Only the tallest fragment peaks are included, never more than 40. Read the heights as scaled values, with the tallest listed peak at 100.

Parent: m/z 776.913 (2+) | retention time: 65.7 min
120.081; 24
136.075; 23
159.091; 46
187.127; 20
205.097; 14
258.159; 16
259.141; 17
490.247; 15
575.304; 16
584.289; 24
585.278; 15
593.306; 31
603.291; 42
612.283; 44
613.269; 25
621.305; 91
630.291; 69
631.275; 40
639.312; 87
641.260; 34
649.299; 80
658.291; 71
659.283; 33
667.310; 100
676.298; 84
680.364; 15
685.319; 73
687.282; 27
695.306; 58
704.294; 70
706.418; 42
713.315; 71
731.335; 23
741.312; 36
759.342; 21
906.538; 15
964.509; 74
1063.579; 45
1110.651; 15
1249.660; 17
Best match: FGVWVGNLAFDTVK (90%)
Modified residues: none | Formula: C75H109N17O19 | Monoisotopic mass: 1551.8086 Da | Intensity explained: 15% | Backbone bonds with an ion: 5 of 13 | Precursor neutral mass: 1551.811 Da | Order not fixed by the main ion series: F1-G2, G6-L8, A9-K14
Fragment matches:
y6+: 680.364
y9+: 964.509
y10+: 1063.579
y11+: 1249.660
b2+: 205.097
b4+: 490.247
imm(F): 120.081
imm(W): 159.091

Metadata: Cleaved with trypsin.